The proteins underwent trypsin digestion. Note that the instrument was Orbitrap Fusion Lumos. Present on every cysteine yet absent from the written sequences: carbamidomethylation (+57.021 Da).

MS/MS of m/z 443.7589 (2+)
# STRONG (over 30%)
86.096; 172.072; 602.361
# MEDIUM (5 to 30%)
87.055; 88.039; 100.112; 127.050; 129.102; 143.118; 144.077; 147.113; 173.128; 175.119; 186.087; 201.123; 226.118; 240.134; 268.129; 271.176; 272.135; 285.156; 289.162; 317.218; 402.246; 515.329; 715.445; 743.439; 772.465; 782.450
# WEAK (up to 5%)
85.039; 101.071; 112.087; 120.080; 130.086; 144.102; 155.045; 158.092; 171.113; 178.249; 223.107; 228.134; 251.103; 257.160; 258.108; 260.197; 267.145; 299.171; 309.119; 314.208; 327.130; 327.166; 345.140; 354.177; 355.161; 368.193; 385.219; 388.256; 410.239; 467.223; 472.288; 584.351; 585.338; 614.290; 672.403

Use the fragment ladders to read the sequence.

Precursor: m/z 443.7589; charge: 2+; neutral mass: 885.503 Da.

y ladder (C-terminus first), start = water + proton (19.018):
y1 175.119: +156.101 = R
y2 289.162: +114.043 = N
y3 402.246: +113.084 = L/I
y4 515.329: +113.083 = L/I
y5 602.361: +87.032 = S
y6 715.445: +113.084 = L/I
y7 772.465: +57.020 = G
From the last y ion to the whole peptide (MH+): 114.05 = N

With a proton (1.007) as the starting point, the b ladder from the N-terminus reads:
b2 172.072: +171.065 = maybe G + N; order not shown
b3 285.156: +113.084 = L/I

Matched peptide: NGISLLNR. Calculated mass: 885.503 Da. These steps cannot tell L from I.

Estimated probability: 99%
Peaks accounted for: [(602.361, "y5"), (172.072, "b2"), (86.096, "immonium L/I"), (285.156, "b3"), (402.246, "y3"), (144.077, "a2"), (515.329, "y4"), (175.119, "y1"), (272.135, "y2-NH3"), (143.118, "int. GI-CO"), (715.445, "y6"), (268.129, "b3-NH3"), (87.055, "a1"), (201.123, "int. IS"), (289.162, "y2"), (772.465, "y7"), (173.128, "int. IS-CO"), (385.219, "y3-NH3"), (355.161, "b4-NH3"), (584.351, "y5-H2O"), (257.160, "a3"), (267.145, "b3-H2O"), (228.134, "int. LN"), (314.208, "int. ISL"), (158.092, "y1-NH3"), (585.338, "y5-NH3"), (171.113, "int. GI"), (112.087, "immonium R-NH3"), (354.177, "b4-H2O"), (155.045, "b2-NH3")]